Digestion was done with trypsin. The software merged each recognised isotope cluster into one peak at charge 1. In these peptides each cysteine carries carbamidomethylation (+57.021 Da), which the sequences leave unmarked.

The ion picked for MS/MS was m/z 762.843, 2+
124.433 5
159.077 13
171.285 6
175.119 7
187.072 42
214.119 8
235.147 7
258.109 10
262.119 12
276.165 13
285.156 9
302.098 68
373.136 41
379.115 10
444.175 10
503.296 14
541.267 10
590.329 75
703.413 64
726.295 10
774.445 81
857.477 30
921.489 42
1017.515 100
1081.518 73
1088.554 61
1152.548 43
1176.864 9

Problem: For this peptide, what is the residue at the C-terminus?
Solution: R, that is, arginine.

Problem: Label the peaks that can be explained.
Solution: y(1) +R 175.12; y(2) +T 276.17; y(4) +NI 503.30; y(5) +S 590.33; y(6) +L 703.41; y(7) +A 774.45; y(8) +M[Oxidation] 921.49; y(9) +C 1081.52; y(9)(2+) 541.27; y(10) +A 1152.55; b(2) +DA 187.07; b(3) +D 302.10; b(4) +A 373.14; b(5) +A 444.18; y(9)-CH4SO 1017.52; y(10)-CH4SO 1088.55; a(2) 159.08; internal ADA 258.11

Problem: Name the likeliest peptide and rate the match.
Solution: DADAACM[Oxidation]ALSNITR, 0.99

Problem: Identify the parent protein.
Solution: Protein HGH1 homolog (LOC113509017, A0A7E5X5L4, Trichoplusia ni), residues 110 to 123.

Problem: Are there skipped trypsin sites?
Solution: The peptide contains none.

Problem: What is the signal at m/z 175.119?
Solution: The peak at m/z 175.119 is the ion y(1), which here means the last residue (R), charge 1+.